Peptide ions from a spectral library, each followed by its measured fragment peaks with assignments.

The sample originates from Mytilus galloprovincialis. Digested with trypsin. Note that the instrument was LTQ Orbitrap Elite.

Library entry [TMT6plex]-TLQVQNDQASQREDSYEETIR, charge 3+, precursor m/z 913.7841
101.070 20 imm Q
175.119 76 y1
188.160 11
230.170 61 cleaved tag
242.150 17 internal LQ
253.241 74
257.255 77
259.274 80
271.176 16 y2-NH3
287.191 18
288.203 10 y2
303.222 23 a1
331.218 43 b1
358.136 12 internal QND
389.250 27 y3
416.306 11 a2
444.301 46 b2
461.328 12
518.294 27 y4
544.367 16 a3
572.359 84 b3
643.433 11 a4
671.429 56 b4
799.486 35 b5
897.430 100 y7
921.948 15
995.431 12 y8-NH3
1012.454 30 y8
1028.556 67 b7
1141.503 42 y9
1280.558 31
1404.131 13
1408.625 12 y11-NH3
1466.890 11
1495.669 31 y12-NH3
1496.650 25
1566.684 35
1685.777 18
1932.243 11
2581.197 37
Reliability: confident, 99%

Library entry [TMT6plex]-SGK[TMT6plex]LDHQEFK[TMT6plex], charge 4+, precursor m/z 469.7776
101.069 8 imm Q
110.071 90 imm H
120.081 14 imm F
175.119 5
188.159 5
212.102 4
230.170 64 cleaved tag
248.180 5
251.247 85
255.260 87
257.266 6
261.268 100
330.270 5
376.274 62 y1
408.789 6
409.292 10
444.310 18
477.321 6
523.343 64 y2
634.374 12 y3-H2O
652.385 55 y3
715.462 4
730.424 5
731.479 7 b3
763.417 20 y4-NH3
778.470 5
779.469 10
780.462 27
783.467 5
801.463 9
802.465 17
803.466 28
805.472 13
815.512 5
912.527 6
936.593 8
939.517 5
959.595 94 b5
1068.651 14 a6
1096.648 17 b6
Reliability: confident, 99%

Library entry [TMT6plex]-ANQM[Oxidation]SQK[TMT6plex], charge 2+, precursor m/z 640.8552
113.230 6
133.604 5
206.001 7
230.170 25 cleaved tag
238.940 5
246.269 6
246.902 5
248.196 5
253.242 48
255.261 61
259.275 34
261.268 45
261.973 5
273.212 9 a1
288.488 5
301.208 13 b1
374.256 33
376.275 16 y1
387.255 8 a2
415.252 13 b2
457.225 6
458.293 10
479.517 6
493.544 6
514.805 6
515.313 24 a3
524.826 6
528.118 6
543.310 10 b3
591.365 6 y3
594.237 7
674.400 9 y4-CH4SO
841.436 10 b6-CH4SO
859.449 9
965.672 8
1010.132 8
1031.684 9
1058.577 22
1059.579 100
1061.583 33
Reliability: probable, 95%